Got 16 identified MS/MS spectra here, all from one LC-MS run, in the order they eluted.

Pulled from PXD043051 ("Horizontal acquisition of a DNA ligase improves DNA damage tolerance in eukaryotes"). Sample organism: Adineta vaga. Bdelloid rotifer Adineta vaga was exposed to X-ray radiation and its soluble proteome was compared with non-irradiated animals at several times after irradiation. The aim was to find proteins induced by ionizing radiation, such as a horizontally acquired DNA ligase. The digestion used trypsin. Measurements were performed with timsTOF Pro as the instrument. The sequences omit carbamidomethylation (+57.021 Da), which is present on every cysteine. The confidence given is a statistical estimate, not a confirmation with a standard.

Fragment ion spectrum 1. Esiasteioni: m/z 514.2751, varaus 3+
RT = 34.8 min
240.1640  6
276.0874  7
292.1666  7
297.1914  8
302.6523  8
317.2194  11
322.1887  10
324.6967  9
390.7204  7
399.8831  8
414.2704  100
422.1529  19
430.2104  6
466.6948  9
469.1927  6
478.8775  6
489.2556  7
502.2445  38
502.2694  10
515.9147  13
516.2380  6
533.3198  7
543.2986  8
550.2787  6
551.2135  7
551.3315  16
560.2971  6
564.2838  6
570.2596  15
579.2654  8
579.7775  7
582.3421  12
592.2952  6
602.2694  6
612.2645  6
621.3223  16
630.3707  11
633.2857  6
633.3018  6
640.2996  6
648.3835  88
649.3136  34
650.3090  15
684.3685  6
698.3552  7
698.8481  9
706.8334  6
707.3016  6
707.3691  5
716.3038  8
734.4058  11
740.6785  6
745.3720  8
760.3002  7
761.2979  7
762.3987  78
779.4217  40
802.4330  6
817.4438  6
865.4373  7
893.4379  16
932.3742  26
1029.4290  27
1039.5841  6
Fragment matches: y3+ +GLK at 317.2194, y4+ +P at 414.2704, y5+ +H at 551.3315, y6+ +P at 648.3835, y6++ at 324.6967, y7+ +M at 779.4217, y9+ +FL at 1039.5841, b4+ at 502.2445, b5+ +F at 649.3136, b6+ +L at 762.3987, b7+ +M at 893.4379, b9++ +PH at 564.2838, y12-NH3++ at 698.3552, b6-NH3+ at 745.3720, a5+ at 621.3223, a6+ at 734.4058, internal NCF at 422.1529, internal FLMP at 489.2556
Interpretation: KVNCFLMPHPGLK
Match probability: 0.99
Error: -1.3 ppm

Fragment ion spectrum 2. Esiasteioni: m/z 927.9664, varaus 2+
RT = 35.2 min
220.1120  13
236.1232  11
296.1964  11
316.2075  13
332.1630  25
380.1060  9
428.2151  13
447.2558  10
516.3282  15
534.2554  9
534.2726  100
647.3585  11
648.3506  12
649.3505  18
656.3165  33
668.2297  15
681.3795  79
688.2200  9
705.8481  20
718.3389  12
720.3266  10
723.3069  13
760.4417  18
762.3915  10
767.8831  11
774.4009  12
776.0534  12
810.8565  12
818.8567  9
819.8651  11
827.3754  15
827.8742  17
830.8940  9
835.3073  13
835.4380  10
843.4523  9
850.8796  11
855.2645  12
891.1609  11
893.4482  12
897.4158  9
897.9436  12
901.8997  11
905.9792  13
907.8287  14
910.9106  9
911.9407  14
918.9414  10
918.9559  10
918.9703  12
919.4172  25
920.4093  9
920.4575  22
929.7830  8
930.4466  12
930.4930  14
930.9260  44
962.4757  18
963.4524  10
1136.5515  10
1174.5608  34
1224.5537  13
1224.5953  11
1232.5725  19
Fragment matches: y6+ at 720.3266, y8+ +KN at 962.4757, y10+ +PD at 1174.5608, y11++ +H at 656.3165, y12++ +V at 705.8481, y13++ +L at 762.3915, b3+ +LSM at 332.1630, b6+ +LVH at 681.3795, b8+ +PD at 893.4482, b14-H2O++ at 774.4009, precursor-H2O++ at 918.9559
Interpretation: LSMLVHPDKNPTMTDR
Match probability: 0.90
Error: +2.9 ppm

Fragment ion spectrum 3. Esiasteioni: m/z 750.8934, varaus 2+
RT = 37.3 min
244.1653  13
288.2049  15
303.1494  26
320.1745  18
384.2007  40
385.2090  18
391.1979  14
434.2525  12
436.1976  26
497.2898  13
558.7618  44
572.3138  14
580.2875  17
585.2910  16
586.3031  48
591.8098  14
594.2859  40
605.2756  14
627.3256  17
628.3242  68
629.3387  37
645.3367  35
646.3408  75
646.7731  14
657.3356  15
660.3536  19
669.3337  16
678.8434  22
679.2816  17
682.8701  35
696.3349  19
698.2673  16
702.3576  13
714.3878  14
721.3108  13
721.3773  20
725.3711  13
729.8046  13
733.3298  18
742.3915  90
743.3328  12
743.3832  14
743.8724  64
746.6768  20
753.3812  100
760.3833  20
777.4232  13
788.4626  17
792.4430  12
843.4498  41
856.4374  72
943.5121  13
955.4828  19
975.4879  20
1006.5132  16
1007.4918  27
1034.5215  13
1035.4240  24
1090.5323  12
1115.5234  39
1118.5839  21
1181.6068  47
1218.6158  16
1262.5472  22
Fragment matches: y6+ at 742.3915, y10+ at 1181.6068, b2+ +YR at 320.1745, b5+ +PLD at 645.3367, b7+ +NP at 856.4374, b9+ +FS at 1090.5323, y5-NH3+ at 628.3242, y6-NH3+ at 725.3711, y11-H2O++ at 660.3536, b2-NH3+ at 303.1494, b5-H2O+ at 627.3256
Interpretation: YRPLDNPFSHVR
Match probability: 0.90
Error: +5.9 ppm

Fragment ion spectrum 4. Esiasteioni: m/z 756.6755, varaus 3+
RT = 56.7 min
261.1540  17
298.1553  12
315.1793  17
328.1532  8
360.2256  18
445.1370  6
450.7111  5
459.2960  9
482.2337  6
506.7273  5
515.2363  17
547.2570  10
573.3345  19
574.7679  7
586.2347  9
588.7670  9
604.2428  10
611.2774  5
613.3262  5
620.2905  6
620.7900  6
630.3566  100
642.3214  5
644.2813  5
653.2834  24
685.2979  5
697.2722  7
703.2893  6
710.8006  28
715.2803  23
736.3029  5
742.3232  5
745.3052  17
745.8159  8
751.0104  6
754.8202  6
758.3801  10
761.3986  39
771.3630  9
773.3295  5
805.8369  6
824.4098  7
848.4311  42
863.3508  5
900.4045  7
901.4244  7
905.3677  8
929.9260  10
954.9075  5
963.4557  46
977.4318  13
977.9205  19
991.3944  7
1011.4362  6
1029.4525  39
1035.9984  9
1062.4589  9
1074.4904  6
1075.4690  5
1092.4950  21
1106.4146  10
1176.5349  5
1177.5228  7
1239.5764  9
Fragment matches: y2+ +NK at 261.1540, y3+ +V at 360.2256, y4+ +V at 459.2960, y5+ +N at 573.3345, y6+ +G at 630.3566, y7+ +M at 761.3986, y8+ +S at 848.4311, y9+ +D at 963.4557, y9++ at 482.2337, y10+ +E at 1092.4950, y11+ +F at 1239.5764, y11++ at 620.2905, y17++ at 977.4318, b2+ +WK at 315.1793, b5+ +PET at 642.3214, b6+ +E at 771.3630, b7+ +E at 900.4045, b7++ at 450.7111, b8+ +E at 1029.4525, b8++ at 515.2363, b9+ +F at 1176.5349, b9++ at 588.7670, b10++ +E at 653.2834, b11++ +D at 710.8006, b15++ at 905.3677, b16++ +V at 954.9075, y6-NH3+ at 613.3262, y10-H2O+ at 1074.4904, y10-NH3+ at 1075.4690, y11-H2O++ at 611.2774, b2-NH3+ at 298.1553, b8-H2O+ at 1011.4362, b10-H2O++ at 644.2813, b12-H2O++ at 745.3052, b12-NH3++ at 745.8159, precursor-NH3+++ at 751.0104, internal PET at 328.1532, internal PETEE at 586.2347, internal PETEEE at 715.2803, y11++ 13C at 620.7900
Interpretation: WKPETEEEFEDSMGNVVNK
Match probability: 0.99
Error: -0.2 ppm

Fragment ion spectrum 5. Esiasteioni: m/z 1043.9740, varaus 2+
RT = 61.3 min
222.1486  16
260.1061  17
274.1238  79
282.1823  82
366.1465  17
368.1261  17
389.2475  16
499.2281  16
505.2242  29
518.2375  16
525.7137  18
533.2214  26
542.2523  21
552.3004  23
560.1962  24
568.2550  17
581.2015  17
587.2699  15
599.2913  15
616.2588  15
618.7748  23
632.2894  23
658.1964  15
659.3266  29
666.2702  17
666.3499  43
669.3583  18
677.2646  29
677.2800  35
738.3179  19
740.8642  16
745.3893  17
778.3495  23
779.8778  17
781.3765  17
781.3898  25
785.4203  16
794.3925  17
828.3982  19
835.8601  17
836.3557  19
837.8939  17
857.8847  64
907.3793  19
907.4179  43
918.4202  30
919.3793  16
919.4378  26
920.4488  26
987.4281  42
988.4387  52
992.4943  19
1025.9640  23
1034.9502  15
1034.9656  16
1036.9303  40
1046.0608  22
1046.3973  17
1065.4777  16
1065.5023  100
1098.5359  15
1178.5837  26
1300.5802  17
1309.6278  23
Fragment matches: y4+ at 552.3004, y5+ +N at 666.3499, y6+ +D at 781.3765, y7+ +H at 918.4202, y8+ +F at 1065.5023, y9+ +I at 1178.5837, y10+ +M at 1309.6278, y14++ at 857.8847, y15++ +V at 907.4179, y16++ +C at 987.4281, b2+ +LC at 274.1238, b4+ +VC at 533.2214, b6+ +GS at 677.2800, a4+ at 505.2242, precursor-H2O++ at 1034.9656
Interpretation: LCVCGSTMIFHDNYLEK
Match probability: 0.99
Error: +0.6 ppm

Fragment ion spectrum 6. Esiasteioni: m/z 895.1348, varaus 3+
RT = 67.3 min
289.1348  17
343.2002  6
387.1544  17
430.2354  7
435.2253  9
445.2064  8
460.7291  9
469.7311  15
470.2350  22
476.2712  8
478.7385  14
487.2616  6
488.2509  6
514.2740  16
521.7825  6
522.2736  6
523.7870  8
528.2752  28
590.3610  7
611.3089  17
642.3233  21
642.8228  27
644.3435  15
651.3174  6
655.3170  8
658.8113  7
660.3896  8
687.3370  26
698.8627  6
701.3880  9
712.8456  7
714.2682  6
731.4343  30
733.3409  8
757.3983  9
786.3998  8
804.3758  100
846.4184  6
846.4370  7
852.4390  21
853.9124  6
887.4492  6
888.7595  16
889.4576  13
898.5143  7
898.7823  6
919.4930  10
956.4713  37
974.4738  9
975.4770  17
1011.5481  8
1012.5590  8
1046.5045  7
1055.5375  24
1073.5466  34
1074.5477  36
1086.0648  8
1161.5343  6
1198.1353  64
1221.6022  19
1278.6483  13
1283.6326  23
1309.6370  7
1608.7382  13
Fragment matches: y4+ at 514.2740, y6+ +KD at 757.3983, y11+ at 1283.6326, y11++ at 642.3233, y12++ +L at 698.8627, y16++ at 919.4930, y18++ +AI at 1011.5481, y21++ +PFE at 1198.1353, y22+++ +C at 852.4390, b2+ +KC at 289.1348, b6+ at 733.3409, b7+ +I at 846.4184, b11++ at 644.3435, precursor-NH3+++ at 889.4576, internal PFEA at 445.2064, y11++ 13C at 642.8228
Interpretation: KCPFEAITIINLPSNLDKDTTHR
Match probability: 0.90
Error: +1.0 ppm

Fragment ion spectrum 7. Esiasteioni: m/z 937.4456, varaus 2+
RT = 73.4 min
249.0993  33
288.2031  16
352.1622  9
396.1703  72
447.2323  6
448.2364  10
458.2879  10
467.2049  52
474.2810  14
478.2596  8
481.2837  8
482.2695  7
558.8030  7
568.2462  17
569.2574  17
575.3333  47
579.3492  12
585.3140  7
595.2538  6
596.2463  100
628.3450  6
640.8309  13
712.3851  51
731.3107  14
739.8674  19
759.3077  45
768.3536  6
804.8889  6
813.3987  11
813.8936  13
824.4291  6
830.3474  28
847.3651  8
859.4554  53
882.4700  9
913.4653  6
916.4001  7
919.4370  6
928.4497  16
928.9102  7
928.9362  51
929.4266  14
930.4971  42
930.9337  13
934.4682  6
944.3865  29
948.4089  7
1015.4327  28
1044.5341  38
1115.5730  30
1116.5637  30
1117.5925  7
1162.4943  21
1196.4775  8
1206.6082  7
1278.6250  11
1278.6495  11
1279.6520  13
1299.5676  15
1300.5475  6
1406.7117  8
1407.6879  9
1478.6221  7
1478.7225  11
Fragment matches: y2+ +LR at 288.2031, y3+ +W at 474.2810, y4+ +T at 575.3333, y5+ +H at 712.3851, y6+ +F at 859.4554, y7+ +A at 930.4971, y8+ +N at 1044.5341, y9+ +A at 1115.5730, y10+ +Y at 1278.6495, y11+ +E at 1407.6879, y12+ +A at 1478.7225, y12++ at 739.8674, y13++ +F at 813.3987, b2+ +(pyro)-QH at 249.0993, b3+ +F at 396.1703, b4+ +A at 467.2049, b5+ +E at 596.2463, b6+ +Y at 759.3077, b7+ +A at 830.3474, b8+ +N at 944.3865, b9+ +A at 1015.4327, b10+ +F at 1162.4943, b11+ +H at 1299.5676, y7-NH3+ at 913.4653, y13-NH3++ at 804.8889, a8+ at 916.4001, precursor-H2O++ at 928.4497, precursor-NH3++ at 928.9362, y13++ 13C at 813.8936, y10+ 13C at 1279.6520
Interpretation: (pyro)-QHFAEYANAFHTWLR
Match probability: 0.99
Error: +3.8 ppm

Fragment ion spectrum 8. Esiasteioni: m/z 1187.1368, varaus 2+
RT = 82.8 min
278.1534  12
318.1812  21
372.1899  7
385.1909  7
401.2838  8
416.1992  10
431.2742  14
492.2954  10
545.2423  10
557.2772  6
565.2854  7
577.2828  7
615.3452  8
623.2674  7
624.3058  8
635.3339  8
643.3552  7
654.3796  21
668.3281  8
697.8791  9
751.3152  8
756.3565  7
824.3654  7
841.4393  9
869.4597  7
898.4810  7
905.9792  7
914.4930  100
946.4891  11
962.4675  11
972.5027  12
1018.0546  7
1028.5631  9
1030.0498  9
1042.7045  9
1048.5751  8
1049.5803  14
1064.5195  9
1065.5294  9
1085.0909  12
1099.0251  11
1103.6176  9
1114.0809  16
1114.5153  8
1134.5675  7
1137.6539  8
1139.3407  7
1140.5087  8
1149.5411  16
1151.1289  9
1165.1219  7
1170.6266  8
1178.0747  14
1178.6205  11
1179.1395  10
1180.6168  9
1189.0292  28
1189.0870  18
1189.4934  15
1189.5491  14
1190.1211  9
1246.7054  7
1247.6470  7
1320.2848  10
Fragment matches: y2+ +MK at 278.1534, y11+ at 1246.7054, y17++ at 914.4930, y20++ +LID at 1085.0909, b3+ +GFL at 318.1812, b20++ at 1048.5751, b21++ +M at 1114.0809, y5-H2O+ at 615.3452, y17-NH3++ at 905.9792, precursor-NH3++ at 1178.6205
Interpretation: GFLIDPQGPTTFGRPVGLLEMK
Match probability: 0.90
Error: +1.2 ppm

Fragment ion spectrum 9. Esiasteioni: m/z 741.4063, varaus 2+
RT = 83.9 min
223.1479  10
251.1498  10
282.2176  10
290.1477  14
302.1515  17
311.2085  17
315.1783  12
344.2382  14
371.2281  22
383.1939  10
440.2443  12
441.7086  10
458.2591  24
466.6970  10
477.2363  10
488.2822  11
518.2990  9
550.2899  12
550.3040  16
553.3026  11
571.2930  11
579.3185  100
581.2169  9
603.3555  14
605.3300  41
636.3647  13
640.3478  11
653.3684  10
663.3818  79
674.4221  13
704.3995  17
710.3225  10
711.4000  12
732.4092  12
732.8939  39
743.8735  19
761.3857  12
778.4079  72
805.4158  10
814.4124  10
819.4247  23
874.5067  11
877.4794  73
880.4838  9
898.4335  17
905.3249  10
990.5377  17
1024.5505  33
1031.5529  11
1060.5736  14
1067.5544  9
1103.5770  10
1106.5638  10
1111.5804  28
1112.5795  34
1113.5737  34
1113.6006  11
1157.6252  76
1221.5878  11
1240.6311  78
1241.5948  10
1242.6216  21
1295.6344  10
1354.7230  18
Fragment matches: y2+ +DR at 290.1477, y4+ +FL at 550.3040, y5+ +L at 663.3818, y6+ +D at 778.4079, y7+ +V at 877.4794, y8+ +F at 1024.5505, y9+ +S at 1111.5804, y10+ +E at 1240.6311, b3+ +KLE at 371.2281, b4+ +S at 458.2591, b5+ +F at 605.3300, b6+ +V at 704.3995, b7+ +D at 819.4247, y6-NH3+ at 761.3857, b4-H2O+ at 440.2443, precursor-H2O++ at 732.4092, precursor-NH3++ at 732.8939, internal LESF at 477.2363, y9+ 13C at 1112.5795, y9+ 13C2 at 1113.5737
Interpretation: KLESFVDLFLDR
Match probability: 0.99
Error: +3.7 ppm

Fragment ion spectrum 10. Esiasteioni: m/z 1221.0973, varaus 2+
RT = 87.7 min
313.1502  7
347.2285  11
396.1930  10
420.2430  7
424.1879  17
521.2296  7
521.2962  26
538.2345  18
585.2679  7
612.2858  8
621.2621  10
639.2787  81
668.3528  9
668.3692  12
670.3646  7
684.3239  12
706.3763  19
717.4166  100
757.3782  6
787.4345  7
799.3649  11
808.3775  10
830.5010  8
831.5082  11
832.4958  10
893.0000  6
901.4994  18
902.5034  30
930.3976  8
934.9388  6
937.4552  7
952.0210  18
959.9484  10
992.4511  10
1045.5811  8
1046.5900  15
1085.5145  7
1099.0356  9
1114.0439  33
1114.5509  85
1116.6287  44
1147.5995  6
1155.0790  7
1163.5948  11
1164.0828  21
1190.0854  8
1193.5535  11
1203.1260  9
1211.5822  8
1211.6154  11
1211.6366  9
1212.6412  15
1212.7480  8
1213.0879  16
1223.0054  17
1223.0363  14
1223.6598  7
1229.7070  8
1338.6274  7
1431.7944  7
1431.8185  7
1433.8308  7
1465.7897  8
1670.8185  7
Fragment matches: y3+ +VTK at 347.2285, y6+ +PFD at 706.3763, y10+ at 1223.6598, y19++ at 1114.0439, y20++ +V at 1163.5948, b7+ at 799.3649, b8+ +M at 930.3976, y20-NH3++ at 1155.0790, y19++ 13C at 1114.5509
Interpretation: DVPIVCDMSSNFLTRPFDVTK
Match probability: 0.90
Error: +1.4 ppm

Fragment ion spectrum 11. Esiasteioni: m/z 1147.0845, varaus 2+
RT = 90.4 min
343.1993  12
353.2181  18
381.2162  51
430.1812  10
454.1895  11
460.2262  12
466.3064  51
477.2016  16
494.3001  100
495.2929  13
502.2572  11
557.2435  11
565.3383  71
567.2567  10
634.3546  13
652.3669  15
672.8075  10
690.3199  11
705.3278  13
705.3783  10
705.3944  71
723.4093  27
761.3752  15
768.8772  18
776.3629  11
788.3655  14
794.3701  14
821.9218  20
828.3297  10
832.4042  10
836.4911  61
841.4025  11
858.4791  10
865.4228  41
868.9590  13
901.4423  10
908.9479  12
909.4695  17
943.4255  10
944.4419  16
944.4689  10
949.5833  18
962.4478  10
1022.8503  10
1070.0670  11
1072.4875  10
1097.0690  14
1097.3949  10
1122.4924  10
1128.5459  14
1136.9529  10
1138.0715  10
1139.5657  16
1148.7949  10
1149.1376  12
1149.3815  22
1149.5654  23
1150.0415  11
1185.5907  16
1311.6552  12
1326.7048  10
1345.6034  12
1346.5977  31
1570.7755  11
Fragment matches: y6+ at 705.3278, y8+ +HT at 943.4255, y11++ +CIQ at 672.8075, y13+ +LI at 1570.7755, b4+ at 381.2162, b5+ +I at 494.3001, b6+ +A at 565.3383, b7+ +S at 652.3669, b8+ +A at 723.4093, b9+ +L at 836.4911, b10+ +I at 949.5833, y7-H2O+ at 788.3655, b7-H2O+ at 634.3546, b8-H2O+ at 705.3944, a4+ at 353.2181, a5+ at 466.3064, internal IASA at 343.1993, internal ATCP at 430.1812
Interpretation: (pyro)-QGVLIASALICIQHTEATCPK
Match probability: 0.90
Error: -2.7 ppm

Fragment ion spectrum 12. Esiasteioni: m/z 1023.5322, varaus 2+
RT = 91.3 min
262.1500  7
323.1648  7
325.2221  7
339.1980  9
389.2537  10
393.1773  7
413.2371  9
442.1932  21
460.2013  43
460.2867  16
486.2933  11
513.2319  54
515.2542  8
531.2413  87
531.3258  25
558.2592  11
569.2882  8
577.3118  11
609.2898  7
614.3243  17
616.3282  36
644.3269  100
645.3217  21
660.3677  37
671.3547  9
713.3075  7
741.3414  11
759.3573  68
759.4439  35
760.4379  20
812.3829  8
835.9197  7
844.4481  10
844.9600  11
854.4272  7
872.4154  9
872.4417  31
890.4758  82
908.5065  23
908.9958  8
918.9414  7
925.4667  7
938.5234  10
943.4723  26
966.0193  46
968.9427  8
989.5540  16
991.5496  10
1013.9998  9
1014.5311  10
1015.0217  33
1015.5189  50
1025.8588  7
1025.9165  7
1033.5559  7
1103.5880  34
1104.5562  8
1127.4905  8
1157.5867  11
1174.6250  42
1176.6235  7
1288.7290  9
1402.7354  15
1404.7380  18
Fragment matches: y3+ +TLR at 389.2537, y4+ +A at 460.2867, y5+ +A at 531.3258, y6+ +E at 660.3677, y7+ +V at 759.4439, y8+ +M at 890.4758, y9+ +V at 989.5540, y10+ +N at 1103.5880, y11+ +A at 1174.6250, y13+ +DL at 1402.7354, y16++ +TAL at 844.4481, y17++ +K at 908.5065, y18++ +D at 966.0193, b4+ at 460.2013, b5+ +A at 531.2413, b6+ +L at 644.3269, b7+ +D at 759.3573, b8+ +L at 872.4417, b9+ +A at 943.4723, y11-NH3+ at 1157.5867, b4-H2O+ at 442.1932, b5-H2O+ at 513.2319, b7-H2O+ at 741.3414, b8-H2O+ at 854.4272, b9-H2O+ at 925.4667, a6+ at 616.3282, precursor-H2O++ at 1014.5311, precursor-NH3++ at 1015.0217, internal ALDL at 413.2371, precursor-NH3++ 13C at 1015.5189
Interpretation: DDKTALDLANVMVEAATLR
Match probability: 0.99
Error: +1.7 ppm

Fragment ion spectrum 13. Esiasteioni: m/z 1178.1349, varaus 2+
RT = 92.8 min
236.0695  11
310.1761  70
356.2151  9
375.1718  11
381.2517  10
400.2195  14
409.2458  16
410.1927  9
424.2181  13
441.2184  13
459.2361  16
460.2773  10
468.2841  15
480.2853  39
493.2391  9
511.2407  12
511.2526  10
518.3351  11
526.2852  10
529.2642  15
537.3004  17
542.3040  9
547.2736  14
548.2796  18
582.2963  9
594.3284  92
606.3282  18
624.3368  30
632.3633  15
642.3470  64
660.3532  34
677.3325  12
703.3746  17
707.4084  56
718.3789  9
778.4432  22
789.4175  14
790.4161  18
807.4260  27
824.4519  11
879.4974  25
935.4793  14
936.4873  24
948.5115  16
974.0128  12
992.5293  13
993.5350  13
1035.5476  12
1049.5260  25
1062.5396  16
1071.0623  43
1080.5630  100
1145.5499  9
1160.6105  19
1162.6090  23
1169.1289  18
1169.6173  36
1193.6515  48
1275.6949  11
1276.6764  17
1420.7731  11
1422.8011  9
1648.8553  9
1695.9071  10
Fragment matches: y2+ +YK at 310.1761, y3+ +V at 409.2458, y4+ +A at 480.2853, y5+ +N at 594.3284, y6+ +L at 707.4084, y7+ +A at 778.4432, y8+ +T at 879.4974, y9+ +N at 993.5350, y10+ +S at 1080.5630, y11+ +I at 1193.6515, y13+ +NI at 1420.7731, y15+ +FQ at 1695.9071, y17++ +SI at 948.5115, y19++ +SS at 1035.5476, y20++ +A at 1071.0623, b6+ at 547.2736, b7+ +I at 660.3532, b8+ +F at 807.4260, b9+ +Q at 935.4793, b10+ +N at 1049.5260, b11+ +I at 1162.6090, b12+ +I at 1275.6949, b16+ at 1648.8553, y10-H2O+ at 1062.5396, b6-H2O+ at 529.2642, b7-H2O+ at 642.3470, b8-H2O+ at 789.4175, a7+ at 632.3633, precursor-H2O++ at 1169.1289, precursor-NH3++ at 1169.6173, internal NTAL at 400.2195
Interpretation: TIASSSIFQNIISNTALNAVYK
Match probability: 0.99
Error: +3.0 ppm

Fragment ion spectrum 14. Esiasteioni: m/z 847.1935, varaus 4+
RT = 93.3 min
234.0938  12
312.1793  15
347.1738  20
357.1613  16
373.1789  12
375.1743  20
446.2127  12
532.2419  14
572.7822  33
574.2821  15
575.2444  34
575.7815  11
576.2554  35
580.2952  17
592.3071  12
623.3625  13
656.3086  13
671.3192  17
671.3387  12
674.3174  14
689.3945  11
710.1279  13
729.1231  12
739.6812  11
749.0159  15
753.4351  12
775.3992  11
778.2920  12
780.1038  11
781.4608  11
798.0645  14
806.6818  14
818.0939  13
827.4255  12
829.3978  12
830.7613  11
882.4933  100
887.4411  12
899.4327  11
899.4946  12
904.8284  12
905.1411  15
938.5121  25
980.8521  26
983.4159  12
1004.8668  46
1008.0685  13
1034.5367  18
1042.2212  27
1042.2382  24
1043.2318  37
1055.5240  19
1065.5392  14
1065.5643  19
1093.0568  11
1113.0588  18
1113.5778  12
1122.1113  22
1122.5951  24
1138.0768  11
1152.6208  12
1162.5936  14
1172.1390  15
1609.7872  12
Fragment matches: y2+ +HR at 312.1793, y7+ at 882.4933, y10++ +IHI at 623.3625, y23+++ at 904.8284, y25+++ +EV at 980.8521, y27+++ +IA at 1042.2212, b3+ +CTI at 375.1743, b4+ +A at 446.2127, b5+ +E at 575.2444, b6+ +V at 674.3174, b3-H2O+ at 357.1613, b6-H2O+ at 656.3086, a2+ at 234.0938, a3+ at 347.1738
Interpretation: CTIAEVEEIVEVGELKPDEIHIPNIFVHR
Match probability: 0.90
Error: +1.8 ppm

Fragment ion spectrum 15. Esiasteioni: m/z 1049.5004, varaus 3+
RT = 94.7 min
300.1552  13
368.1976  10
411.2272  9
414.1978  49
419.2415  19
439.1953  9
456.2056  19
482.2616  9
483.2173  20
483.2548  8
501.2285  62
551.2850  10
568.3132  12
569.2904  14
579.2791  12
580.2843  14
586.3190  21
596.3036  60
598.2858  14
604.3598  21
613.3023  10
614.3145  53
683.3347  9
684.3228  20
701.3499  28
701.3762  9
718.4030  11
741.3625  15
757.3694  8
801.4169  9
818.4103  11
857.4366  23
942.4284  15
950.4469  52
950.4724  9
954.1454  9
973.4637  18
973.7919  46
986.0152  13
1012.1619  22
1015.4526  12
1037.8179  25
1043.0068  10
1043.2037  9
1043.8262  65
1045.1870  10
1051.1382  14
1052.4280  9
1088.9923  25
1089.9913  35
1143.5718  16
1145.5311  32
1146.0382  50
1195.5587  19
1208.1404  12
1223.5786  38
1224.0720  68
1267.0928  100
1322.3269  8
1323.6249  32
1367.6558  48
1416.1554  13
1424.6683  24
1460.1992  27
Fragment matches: y3+ +PFR at 419.2415, y5+ +GK at 604.3598, y6+ +N at 718.4030, y16++ at 1015.4526, y17++ +F at 1088.9923, y18++ +I at 1145.5311, y20++ +GV at 1223.5786, y21++ +S at 1267.0928, y22++ +I at 1323.6249, y25+++ +ANS at 973.4637, b3+ +DLA at 300.1552, b4+ +N at 414.1978, b5+ +S at 501.2285, b6+ +I at 614.3145, b7+ +S at 701.3499, b9+ +GV at 857.4366, y6-NH3+ at 701.3762, b5-H2O+ at 483.2173, b6-H2O+ at 596.3036, b7-H2O+ at 683.3347, b7-NH3+ at 684.3228, b14-NH3++ at 757.3694, a6+ at 586.3190, precursor-NH3+++ at 1043.8262, internal FYQ at 439.1953, y25+++ 13C at 973.7919, y18++ 13C at 1146.0382, y20++ 13C at 1224.0720
Interpretation: DLANSISGVIFFHETFYQEDDNGKPFR
Match probability: 0.90
Error: +0.4 ppm

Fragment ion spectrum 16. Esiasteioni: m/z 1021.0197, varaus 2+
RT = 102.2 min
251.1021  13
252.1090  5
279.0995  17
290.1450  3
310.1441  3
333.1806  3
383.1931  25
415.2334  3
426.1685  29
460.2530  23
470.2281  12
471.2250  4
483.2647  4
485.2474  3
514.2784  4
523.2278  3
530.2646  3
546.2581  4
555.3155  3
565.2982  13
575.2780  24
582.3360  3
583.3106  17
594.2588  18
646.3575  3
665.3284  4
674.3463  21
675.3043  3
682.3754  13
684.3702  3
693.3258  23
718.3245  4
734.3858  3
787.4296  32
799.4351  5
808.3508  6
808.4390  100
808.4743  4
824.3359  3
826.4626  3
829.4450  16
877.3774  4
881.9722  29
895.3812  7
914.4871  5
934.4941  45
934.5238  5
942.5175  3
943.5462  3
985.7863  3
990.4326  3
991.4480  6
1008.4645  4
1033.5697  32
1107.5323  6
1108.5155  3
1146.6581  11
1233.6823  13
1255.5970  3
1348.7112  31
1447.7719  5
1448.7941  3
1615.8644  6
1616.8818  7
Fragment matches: y2+ +DR at 290.1450, y4+ +AV at 460.2530, y5+ +D at 575.2780, y6+ +V at 674.3463, y7+ +L at 787.4296, y8+ +F at 934.4941, y9+ +V at 1033.5697, y10+ +I at 1146.6581, y11+ +S at 1233.6823, y12+ +D at 1348.7112, y13+ +V at 1447.7719, y15+ +PA at 1615.8644, y15++ at 808.4390, y16++ +F at 881.9722, b2+ +DY at 279.0995, b3+ +F at 426.1685, b5+ +PA at 594.2588, b6+ +V at 693.3258, b7+ +D at 808.3508, b8+ +S at 895.3812, b9+ +I at 1008.4645, b10+ +V at 1107.5323, y15-H2O++ at 799.4351, b6-H2O+ at 675.3043, b8-H2O+ at 877.3774, a2+ at 251.1021, a6+ at 665.3284, internal PAVD at 383.1931, internal FPAV at 415.2334, internal PAVDS at 470.2281, internal PAVDSI at 583.3106
Interpretation: DYFPAVDSIVFLVDAVDR
Match probability: 0.99
Error: +2.2 ppm